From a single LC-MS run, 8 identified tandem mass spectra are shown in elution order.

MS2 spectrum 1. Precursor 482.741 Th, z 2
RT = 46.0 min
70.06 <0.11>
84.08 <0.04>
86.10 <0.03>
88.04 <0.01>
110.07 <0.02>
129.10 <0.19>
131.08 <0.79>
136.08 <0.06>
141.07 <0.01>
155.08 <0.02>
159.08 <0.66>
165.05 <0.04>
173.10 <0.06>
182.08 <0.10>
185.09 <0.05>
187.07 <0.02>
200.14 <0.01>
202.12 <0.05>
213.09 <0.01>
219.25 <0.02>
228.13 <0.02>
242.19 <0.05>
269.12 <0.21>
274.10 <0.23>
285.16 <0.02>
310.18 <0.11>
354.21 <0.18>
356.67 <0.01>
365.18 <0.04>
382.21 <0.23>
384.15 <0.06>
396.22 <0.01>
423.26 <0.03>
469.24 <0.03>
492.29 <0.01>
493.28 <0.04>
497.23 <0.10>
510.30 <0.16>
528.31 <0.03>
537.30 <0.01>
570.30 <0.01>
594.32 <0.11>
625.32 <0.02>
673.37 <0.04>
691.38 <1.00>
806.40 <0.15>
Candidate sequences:
1. SADPGNLKY, probability 99%
Peak assignments:
70.06 <0.11> = immonium P
84.08 <0.04> = immonium K-NH3
86.10 <0.03> = immonium L/I
88.04 <0.01> = immonium D
110.07 <0.02> = n/a
129.10 <0.19> = n/a
131.08 <0.79> = a_2
136.08 <0.06> = immonium Y
141.07 <0.01> = b_2-H2O
155.08 <0.02> = internal PG
159.08 <0.66> = b_2
165.05 <0.04> = n/a
173.10 <0.06> = n/a
182.08 <0.10> = y_1
185.09 <0.05> = internal DP-CO
187.07 <0.02> = internal AD
200.14 <0.01> = internal NL-CO
202.12 <0.05> = n/a
213.09 <0.01> = internal DP
219.25 <0.02> = n/a
228.13 <0.02> = internal NL
242.19 <0.05> = internal LK
269.12 <0.21> = internal PGN
274.10 <0.23> = b_3
285.16 <0.02> = internal GNL
310.18 <0.11> = y_2
354.21 <0.18> = n/a
356.67 <0.01> = n/a
365.18 <0.04> = n/a
382.21 <0.23> = internal PGNL
384.15 <0.06> = internal DPGN
396.22 <0.01> = n/a
423.26 <0.03> = y_3
469.24 <0.03> = n/a
492.29 <0.01> = n/a
493.28 <0.04> = n/a
497.23 <0.10> = n/a
510.30 <0.16> = internal PGNLK
528.31 <0.03> = n/a
537.30 <0.01> = y_4
570.30 <0.01> = n/a
594.32 <0.11> = y_5
625.32 <0.02> = n/a
673.37 <0.04> = n/a
691.38 <1.00> = y_6
806.40 <0.15> = y_7

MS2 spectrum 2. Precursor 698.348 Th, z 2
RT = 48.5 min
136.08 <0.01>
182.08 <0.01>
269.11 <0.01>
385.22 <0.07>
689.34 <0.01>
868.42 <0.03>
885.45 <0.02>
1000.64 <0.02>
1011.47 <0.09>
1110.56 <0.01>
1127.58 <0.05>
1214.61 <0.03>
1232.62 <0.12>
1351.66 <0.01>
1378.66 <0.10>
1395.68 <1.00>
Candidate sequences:
1. RIDTRNELESY, probability 90%
Peak assignments:
136.08 <0.01> = immonium Y
182.08 <0.01> = y_1
269.11 <0.01> = y_2
385.22 <0.07> = b_3
689.34 <0.01> = p-H2O^2+
868.42 <0.03> = b_7-NH3
885.45 <0.02> = b_7
1000.64 <0.02> = n/a
1011.47 <0.09> = y_8
1110.56 <0.01> = n/a
1127.58 <0.05> = b_9
1214.61 <0.03> = b_10
1232.62 <0.12> = n/a
1351.66 <0.01> = n/a
1378.66 <0.10> = n/a
1395.68 <1.00> = p

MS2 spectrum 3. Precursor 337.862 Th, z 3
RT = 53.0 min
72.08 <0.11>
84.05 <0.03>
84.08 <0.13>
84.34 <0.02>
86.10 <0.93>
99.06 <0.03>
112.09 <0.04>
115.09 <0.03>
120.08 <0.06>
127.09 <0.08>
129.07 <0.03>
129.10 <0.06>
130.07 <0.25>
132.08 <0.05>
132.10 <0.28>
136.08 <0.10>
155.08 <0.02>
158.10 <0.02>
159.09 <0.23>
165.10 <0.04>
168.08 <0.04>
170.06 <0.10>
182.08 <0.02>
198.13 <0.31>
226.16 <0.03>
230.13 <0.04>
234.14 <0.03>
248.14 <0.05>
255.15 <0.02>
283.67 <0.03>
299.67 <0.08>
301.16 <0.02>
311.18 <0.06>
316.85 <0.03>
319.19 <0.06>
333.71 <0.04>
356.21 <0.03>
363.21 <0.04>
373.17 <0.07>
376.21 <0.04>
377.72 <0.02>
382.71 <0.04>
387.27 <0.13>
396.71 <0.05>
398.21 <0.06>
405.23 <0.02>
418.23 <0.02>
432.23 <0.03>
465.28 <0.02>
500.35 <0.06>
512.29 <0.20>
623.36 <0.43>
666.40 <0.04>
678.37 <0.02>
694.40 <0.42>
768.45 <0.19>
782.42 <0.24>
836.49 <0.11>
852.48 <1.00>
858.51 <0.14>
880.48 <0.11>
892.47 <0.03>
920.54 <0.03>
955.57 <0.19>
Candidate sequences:
1. GPRSPKAWL, probability 99%
Peak assignments:
72.08 <0.11> = n/a
84.05 <0.03> = n/a
84.08 <0.13> = immonium K-NH3
84.34 <0.02> = n/a
86.10 <0.93> = immonium L/I
99.06 <0.03> = n/a
112.09 <0.04> = immonium R-NH3
115.09 <0.03> = n/a
120.08 <0.06> = n/a
127.09 <0.08> = a_2
129.07 <0.03> = n/a
129.10 <0.06> = n/a
130.07 <0.25> = n/a
132.08 <0.05> = n/a
132.10 <0.28> = y_1
136.08 <0.10> = n/a
155.08 <0.02> = b_2
158.10 <0.02> = n/a
159.09 <0.23> = immonium W
165.10 <0.04> = n/a
168.08 <0.04> = n/a
170.06 <0.10> = n/a
182.08 <0.02> = n/a
198.13 <0.31> = n/a
226.16 <0.03> = n/a
230.13 <0.04> = n/a
234.14 <0.03> = n/a
248.14 <0.05> = b_5^2+
255.15 <0.02> = n/a
283.67 <0.03> = n/a
299.67 <0.08> = n/a
301.16 <0.02> = n/a
311.18 <0.06> = b_3
316.85 <0.03> = n/a
319.19 <0.06> = n/a
333.71 <0.04> = n/a
356.21 <0.03> = n/a
363.21 <0.04> = n/a
373.17 <0.07> = n/a
376.21 <0.04> = n/a
377.72 <0.02> = n/a
382.71 <0.04> = n/a
387.27 <0.13> = n/a
396.71 <0.05> = n/a
398.21 <0.06> = b_4
405.23 <0.02> = n/a
418.23 <0.02> = n/a
432.23 <0.03> = b_8-NH3^2+
465.28 <0.02> = n/a
500.35 <0.06> = n/a
512.29 <0.20> = n/a
623.36 <0.43> = b_6
666.40 <0.04> = n/a
678.37 <0.02> = n/a
694.40 <0.42> = b_7
768.45 <0.19> = n/a
782.42 <0.24> = n/a
836.49 <0.11> = n/a
852.48 <1.00> = a_8
858.51 <0.14> = n/a
880.48 <0.11> = b_8
892.47 <0.03> = n/a
920.54 <0.03> = n/a
955.57 <0.19> = n/a

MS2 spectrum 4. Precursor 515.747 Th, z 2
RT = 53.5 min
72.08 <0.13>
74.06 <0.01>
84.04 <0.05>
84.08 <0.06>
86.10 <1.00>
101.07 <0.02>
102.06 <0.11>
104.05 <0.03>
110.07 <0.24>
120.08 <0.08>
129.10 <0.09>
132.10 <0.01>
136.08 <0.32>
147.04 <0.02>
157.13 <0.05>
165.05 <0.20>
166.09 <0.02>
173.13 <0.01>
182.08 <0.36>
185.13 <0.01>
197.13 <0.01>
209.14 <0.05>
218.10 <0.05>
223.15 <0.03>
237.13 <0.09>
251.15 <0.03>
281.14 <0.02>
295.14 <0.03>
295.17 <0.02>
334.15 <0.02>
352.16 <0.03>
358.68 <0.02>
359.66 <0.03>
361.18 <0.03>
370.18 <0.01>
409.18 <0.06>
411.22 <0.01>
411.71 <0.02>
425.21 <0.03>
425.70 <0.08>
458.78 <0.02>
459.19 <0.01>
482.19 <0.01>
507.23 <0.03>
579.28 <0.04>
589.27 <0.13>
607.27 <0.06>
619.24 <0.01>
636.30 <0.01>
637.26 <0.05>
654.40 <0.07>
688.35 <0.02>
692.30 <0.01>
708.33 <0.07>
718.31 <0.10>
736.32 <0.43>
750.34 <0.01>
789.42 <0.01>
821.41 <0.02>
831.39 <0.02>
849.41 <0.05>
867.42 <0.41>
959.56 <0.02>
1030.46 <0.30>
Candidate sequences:
1. HVDGPTEIY, probability 99%
Peak assignments:
72.08 <0.13> = immonium V
74.06 <0.01> = immonium T
84.04 <0.05> = immonium E-H2O
84.08 <0.06> = n/a
86.10 <1.00> = immonium L/I
101.07 <0.02> = n/a
102.06 <0.11> = immonium E
104.05 <0.03> = n/a
110.07 <0.24> = immonium H
120.08 <0.08> = n/a
129.10 <0.09> = n/a
132.10 <0.01> = n/a
136.08 <0.32> = immonium Y
147.04 <0.02> = n/a
157.13 <0.05> = n/a
165.05 <0.20> = n/a
166.09 <0.02> = n/a
173.13 <0.01> = n/a
182.08 <0.36> = y_1
185.13 <0.01> = n/a
197.13 <0.01> = n/a
209.14 <0.05> = a_2
218.10 <0.05> = n/a
223.15 <0.03> = n/a
237.13 <0.09> = b_2
251.15 <0.03> = n/a
281.14 <0.02> = n/a
295.14 <0.03> = b_6-H2O^2+
295.17 <0.02> = y_2
334.15 <0.02> = b_3-H2O
352.16 <0.03> = b_3
358.68 <0.02> = n/a
359.66 <0.03> = b_7-H2O^2+
361.18 <0.03> = n/a
370.18 <0.01> = n/a
409.18 <0.06> = b_4
411.22 <0.01> = n/a
411.71 <0.02> = n/a
425.21 <0.03> = b_8^2+
425.70 <0.08> = n/a
458.78 <0.02> = n/a
459.19 <0.01> = n/a
482.19 <0.01> = n/a
507.23 <0.03> = p-NH3^2+
579.28 <0.04> = n/a
589.27 <0.13> = b_6-H2O
607.27 <0.06> = b_6
619.24 <0.01> = n/a
636.30 <0.01> = n/a
637.26 <0.05> = n/a
654.40 <0.07> = n/a
688.35 <0.02> = n/a
692.30 <0.01> = n/a
708.33 <0.07> = a_7
718.31 <0.10> = b_7-H2O
736.32 <0.43> = b_7
750.34 <0.01> = n/a
789.42 <0.01> = n/a
821.41 <0.02> = a_8
831.39 <0.02> = b_8-H2O
849.41 <0.05> = b_8
867.42 <0.41> = n/a
959.56 <0.02> = n/a
1030.46 <0.30> = n/a

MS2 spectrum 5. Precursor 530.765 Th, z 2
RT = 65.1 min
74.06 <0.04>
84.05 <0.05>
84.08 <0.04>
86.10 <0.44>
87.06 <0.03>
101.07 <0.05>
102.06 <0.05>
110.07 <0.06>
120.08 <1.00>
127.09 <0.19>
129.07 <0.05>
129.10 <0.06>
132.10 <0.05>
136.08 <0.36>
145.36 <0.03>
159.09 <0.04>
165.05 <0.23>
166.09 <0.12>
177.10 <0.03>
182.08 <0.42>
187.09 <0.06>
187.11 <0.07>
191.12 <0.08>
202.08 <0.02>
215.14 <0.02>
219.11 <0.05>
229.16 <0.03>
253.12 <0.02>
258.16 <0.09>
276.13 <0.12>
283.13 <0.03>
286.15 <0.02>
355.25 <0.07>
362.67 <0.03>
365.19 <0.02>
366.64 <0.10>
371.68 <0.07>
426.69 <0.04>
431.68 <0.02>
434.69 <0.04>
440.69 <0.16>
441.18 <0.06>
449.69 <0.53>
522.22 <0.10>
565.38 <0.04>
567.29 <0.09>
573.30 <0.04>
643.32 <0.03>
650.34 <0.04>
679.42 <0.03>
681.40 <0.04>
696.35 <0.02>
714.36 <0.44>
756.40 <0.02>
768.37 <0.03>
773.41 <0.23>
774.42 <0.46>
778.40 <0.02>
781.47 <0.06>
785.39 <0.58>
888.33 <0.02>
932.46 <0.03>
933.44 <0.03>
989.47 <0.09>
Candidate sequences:
1. AGFAFRQTY, probability 99%
Peak assignments:
74.06 <0.04> = immonium T
84.05 <0.05> = immonium Q-NH3
84.08 <0.04> = n/a
86.10 <0.44> = n/a
87.06 <0.03> = n/a
101.07 <0.05> = a_2
102.06 <0.05> = n/a
110.07 <0.06> = n/a
120.08 <1.00> = immonium F
127.09 <0.19> = n/a
129.07 <0.05> = b_2
129.10 <0.06> = n/a
132.10 <0.05> = n/a
136.08 <0.36> = immonium Y
145.36 <0.03> = n/a
159.09 <0.04> = n/a
165.05 <0.23> = n/a
166.09 <0.12> = n/a
177.10 <0.03> = n/a
182.08 <0.42> = y_1
187.09 <0.06> = n/a
187.11 <0.07> = n/a
191.12 <0.08> = internal FA-CO
202.08 <0.02> = n/a
215.14 <0.02> = n/a
219.11 <0.05> = internal FA
229.16 <0.03> = n/a
253.12 <0.02> = n/a
258.16 <0.09> = n/a
276.13 <0.12> = b_3
283.13 <0.03> = y_2
286.15 <0.02> = n/a
355.25 <0.07> = n/a
362.67 <0.03> = n/a
365.19 <0.02> = n/a
366.64 <0.10> = n/a
371.68 <0.07> = n/a
426.69 <0.04> = n/a
431.68 <0.02> = n/a
434.69 <0.04> = n/a
440.69 <0.16> = n/a
441.18 <0.06> = n/a
449.69 <0.53> = n/a
522.22 <0.10> = n/a
565.38 <0.04> = n/a
567.29 <0.09> = y_4
573.30 <0.04> = n/a
643.32 <0.03> = n/a
650.34 <0.04> = b_6
679.42 <0.03> = n/a
681.40 <0.04> = n/a
696.35 <0.02> = y_5-H2O
714.36 <0.44> = y_5
756.40 <0.02> = n/a
768.37 <0.03> = y_6-NH3
773.41 <0.23> = n/a
774.42 <0.46> = n/a
778.40 <0.02> = b_7
781.47 <0.06> = n/a
785.39 <0.58> = y_6
888.33 <0.02> = n/a
932.46 <0.03> = y_7
933.44 <0.03> = n/a
989.47 <0.09> = y_8

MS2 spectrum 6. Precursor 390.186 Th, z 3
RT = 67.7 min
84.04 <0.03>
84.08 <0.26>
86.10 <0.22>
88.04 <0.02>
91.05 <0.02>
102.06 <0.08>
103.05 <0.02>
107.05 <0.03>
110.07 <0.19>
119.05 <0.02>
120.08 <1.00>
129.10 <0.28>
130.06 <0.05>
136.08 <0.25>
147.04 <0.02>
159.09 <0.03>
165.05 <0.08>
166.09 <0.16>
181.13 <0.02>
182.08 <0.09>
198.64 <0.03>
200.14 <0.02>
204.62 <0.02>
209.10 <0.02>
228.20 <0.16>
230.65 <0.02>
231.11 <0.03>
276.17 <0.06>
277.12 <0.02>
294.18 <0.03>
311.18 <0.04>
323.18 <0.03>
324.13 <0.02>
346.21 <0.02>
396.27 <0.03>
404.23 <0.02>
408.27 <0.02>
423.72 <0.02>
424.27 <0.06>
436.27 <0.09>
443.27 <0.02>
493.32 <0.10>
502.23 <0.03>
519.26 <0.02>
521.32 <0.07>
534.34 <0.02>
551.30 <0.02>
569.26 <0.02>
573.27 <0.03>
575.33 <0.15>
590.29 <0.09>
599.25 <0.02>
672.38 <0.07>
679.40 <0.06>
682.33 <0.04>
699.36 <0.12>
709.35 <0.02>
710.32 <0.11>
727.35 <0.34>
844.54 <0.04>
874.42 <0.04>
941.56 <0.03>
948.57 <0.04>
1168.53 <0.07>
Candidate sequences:
1. KFQDAHFEF, probability 99%
Peak assignments:
84.04 <0.03> = n/a
84.08 <0.26> = immonium K-NH3
86.10 <0.22> = n/a
88.04 <0.02> = immonium D
91.05 <0.02> = n/a
102.06 <0.08> = immonium E
103.05 <0.02> = n/a
107.05 <0.03> = n/a
110.07 <0.19> = immonium H
119.05 <0.02> = n/a
120.08 <1.00> = immonium F
129.10 <0.28> = n/a
130.06 <0.05> = n/a
136.08 <0.25> = n/a
147.04 <0.02> = n/a
159.09 <0.03> = n/a
165.05 <0.08> = n/a
166.09 <0.16> = y_1
181.13 <0.02> = n/a
182.08 <0.09> = n/a
198.64 <0.03> = n/a
200.14 <0.02> = n/a
204.62 <0.02> = n/a
209.10 <0.02> = internal AH
228.20 <0.16> = n/a
230.65 <0.02> = n/a
231.11 <0.03> = n/a
276.17 <0.06> = b_2
277.12 <0.02> = y_2-H2O
294.18 <0.03> = n/a
311.18 <0.04> = n/a
323.18 <0.03> = n/a
324.13 <0.02> = internal DAH
346.21 <0.02> = n/a
396.27 <0.03> = n/a
404.23 <0.02> = b_3
408.27 <0.02> = n/a
423.72 <0.02> = n/a
424.27 <0.06> = n/a
436.27 <0.09> = n/a
443.27 <0.02> = n/a
493.32 <0.10> = n/a
502.23 <0.03> = b_8^2+
519.26 <0.02> = b_4
521.32 <0.07> = n/a
534.34 <0.02> = n/a
551.30 <0.02> = n/a
569.26 <0.02> = n/a
573.27 <0.03> = b_5-NH3
575.33 <0.15> = n/a
590.29 <0.09> = b_5
599.25 <0.02> = n/a
672.38 <0.07> = n/a
679.40 <0.06> = n/a
682.33 <0.04> = n/a
699.36 <0.12> = a_6
709.35 <0.02> = b_6-H2O
710.32 <0.11> = b_6-NH3
727.35 <0.34> = b_6
844.54 <0.04> = n/a
874.42 <0.04> = b_7
941.56 <0.03> = n/a
948.57 <0.04> = n/a
1168.53 <0.07> = n/a

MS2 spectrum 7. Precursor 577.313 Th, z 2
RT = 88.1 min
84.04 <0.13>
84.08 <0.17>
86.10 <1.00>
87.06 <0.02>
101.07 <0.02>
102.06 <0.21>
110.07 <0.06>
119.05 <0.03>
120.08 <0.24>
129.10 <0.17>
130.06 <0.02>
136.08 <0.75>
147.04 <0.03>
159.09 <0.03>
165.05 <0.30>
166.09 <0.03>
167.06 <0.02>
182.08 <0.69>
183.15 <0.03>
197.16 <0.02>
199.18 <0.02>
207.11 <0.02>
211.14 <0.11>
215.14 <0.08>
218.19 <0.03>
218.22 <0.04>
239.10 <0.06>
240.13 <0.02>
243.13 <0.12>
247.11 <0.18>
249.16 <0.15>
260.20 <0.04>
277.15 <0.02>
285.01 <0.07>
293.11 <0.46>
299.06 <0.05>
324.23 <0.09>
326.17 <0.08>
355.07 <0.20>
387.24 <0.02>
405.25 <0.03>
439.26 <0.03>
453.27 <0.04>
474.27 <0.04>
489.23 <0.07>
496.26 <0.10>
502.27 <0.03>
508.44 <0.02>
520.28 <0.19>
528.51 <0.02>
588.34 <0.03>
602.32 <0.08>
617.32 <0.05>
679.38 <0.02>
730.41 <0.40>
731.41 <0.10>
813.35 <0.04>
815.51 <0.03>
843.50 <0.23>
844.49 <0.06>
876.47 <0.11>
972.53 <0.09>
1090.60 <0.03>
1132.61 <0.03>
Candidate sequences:
1. KLYDPLLEY, probability 99%
Peak assignments:
84.04 <0.13> = immonium E-H2O
84.08 <0.17> = immonium K-NH3
86.10 <1.00> = immonium L/I
87.06 <0.02> = n/a
101.07 <0.02> = n/a
102.06 <0.21> = immonium E
110.07 <0.06> = n/a
119.05 <0.03> = n/a
120.08 <0.24> = n/a
129.10 <0.17> = n/a
130.06 <0.02> = n/a
136.08 <0.75> = immonium Y
147.04 <0.03> = n/a
159.09 <0.03> = n/a
165.05 <0.30> = n/a
166.09 <0.03> = n/a
167.06 <0.02> = n/a
182.08 <0.69> = y_1
183.15 <0.03> = internal PL-CO
197.16 <0.02> = n/a
199.18 <0.02> = n/a
207.11 <0.02> = n/a
211.14 <0.11> = internal PL
215.14 <0.08> = internal LE-CO
218.19 <0.03> = n/a
218.22 <0.04> = n/a
239.10 <0.06> = n/a
240.13 <0.02> = n/a
243.13 <0.12> = internal LE
247.11 <0.18> = n/a
249.16 <0.15> = internal LY-CO
260.20 <0.04> = n/a
277.15 <0.02> = internal LY
285.01 <0.07> = n/a
293.11 <0.46> = y_2-H2O
299.06 <0.05> = n/a
324.23 <0.09> = internal PLL
326.17 <0.08> = internal DPL
355.07 <0.20> = n/a
387.24 <0.02> = b_3-H2O
405.25 <0.03> = b_3
439.26 <0.03> = internal DPLL
453.27 <0.04> = internal PLLE
474.27 <0.04> = n/a
489.23 <0.07> = internal LYDP
496.26 <0.10> = n/a
502.27 <0.03> = b_4-H2O
508.44 <0.02> = n/a
520.28 <0.19> = b_4
528.51 <0.02> = n/a
588.34 <0.03> = n/a
602.32 <0.08> = n/a
617.32 <0.05> = b_5
679.38 <0.02> = n/a
730.41 <0.40> = b_6
731.41 <0.10> = n/a
813.35 <0.04> = n/a
815.51 <0.03> = n/a
843.50 <0.23> = b_7
844.49 <0.06> = n/a
876.47 <0.11> = n/a
972.53 <0.09> = b_8
1090.60 <0.03> = n/a
1132.61 <0.03> = n/a

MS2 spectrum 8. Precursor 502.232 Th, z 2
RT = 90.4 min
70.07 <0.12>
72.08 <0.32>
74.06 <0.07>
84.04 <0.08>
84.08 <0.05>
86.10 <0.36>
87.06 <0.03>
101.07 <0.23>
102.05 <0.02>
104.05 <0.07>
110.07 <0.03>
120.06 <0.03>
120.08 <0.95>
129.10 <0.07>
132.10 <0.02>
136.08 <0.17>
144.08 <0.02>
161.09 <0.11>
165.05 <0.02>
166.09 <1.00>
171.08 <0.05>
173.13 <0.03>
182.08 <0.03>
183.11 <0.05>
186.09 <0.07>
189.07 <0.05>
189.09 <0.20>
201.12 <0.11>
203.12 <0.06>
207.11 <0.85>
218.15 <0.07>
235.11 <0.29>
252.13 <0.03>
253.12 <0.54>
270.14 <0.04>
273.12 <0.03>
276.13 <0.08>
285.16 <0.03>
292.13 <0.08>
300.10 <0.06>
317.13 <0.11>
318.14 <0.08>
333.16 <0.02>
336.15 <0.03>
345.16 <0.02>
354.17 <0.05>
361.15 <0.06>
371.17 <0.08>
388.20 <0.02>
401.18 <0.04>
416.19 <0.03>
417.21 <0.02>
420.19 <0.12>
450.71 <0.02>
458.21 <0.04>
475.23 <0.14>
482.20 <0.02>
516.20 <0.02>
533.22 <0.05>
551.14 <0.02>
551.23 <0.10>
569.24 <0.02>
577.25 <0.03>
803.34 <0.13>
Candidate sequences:
1. SFQGMVTSF, probability 99%
Peak assignments:
70.07 <0.12> = n/a
72.08 <0.32> = immonium V
74.06 <0.07> = immonium T
84.04 <0.08> = immonium Q-NH3
84.08 <0.05> = n/a
86.10 <0.36> = n/a
87.06 <0.03> = n/a
101.07 <0.23> = immonium Q
102.05 <0.02> = n/a
104.05 <0.07> = immonium M
110.07 <0.03> = n/a
120.06 <0.03> = n/a
120.08 <0.95> = immonium F
129.10 <0.07> = n/a
132.10 <0.02> = n/a
136.08 <0.17> = n/a
144.08 <0.02> = n/a
161.09 <0.11> = internal TS-CO
165.05 <0.02> = n/a
166.09 <1.00> = y_1
171.08 <0.05> = internal TS-H2O
173.13 <0.03> = internal VT-CO
182.08 <0.03> = n/a
183.11 <0.05> = internal VT-H2O
186.09 <0.07> = internal QG
189.07 <0.05> = internal GM
189.09 <0.20> = internal TS
201.12 <0.11> = internal VT
203.12 <0.06> = n/a
207.11 <0.85> = a_2
218.15 <0.07> = n/a
235.11 <0.29> = b_2
252.13 <0.03> = n/a
253.12 <0.54> = y_2
270.14 <0.04> = n/a
273.12 <0.03> = n/a
276.13 <0.08> = internal FQ
285.16 <0.03> = n/a
292.13 <0.08> = n/a
300.10 <0.06> = n/a
317.13 <0.11> = internal QGM
318.14 <0.08> = n/a
333.16 <0.02> = internal FQG
336.15 <0.03> = y_3-H2O
345.16 <0.02> = b_3-H2O
354.17 <0.05> = y_3
361.15 <0.06> = n/a
371.17 <0.08> = n/a
388.20 <0.02> = n/a
401.18 <0.04> = n/a
416.19 <0.03> = internal QGMV
417.21 <0.02> = n/a
420.19 <0.12> = b_4
450.71 <0.02> = n/a
458.21 <0.04> = n/a
475.23 <0.14> = n/a
482.20 <0.02> = n/a
516.20 <0.02> = n/a
533.22 <0.05> = b_5-H2O
551.14 <0.02> = n/a
551.23 <0.10> = b_5
569.24 <0.02> = n/a
577.25 <0.03> = n/a
803.34 <0.13> = n/a

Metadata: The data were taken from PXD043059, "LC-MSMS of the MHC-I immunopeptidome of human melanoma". organism=Homo sapiens. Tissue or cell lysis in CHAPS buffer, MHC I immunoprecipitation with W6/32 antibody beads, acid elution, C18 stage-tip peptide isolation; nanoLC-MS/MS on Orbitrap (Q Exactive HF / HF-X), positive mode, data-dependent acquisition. Recorded for this sample: extract: MHC class I immunoprecipitated peptides. The experiment did not involve protease digestion of the sample.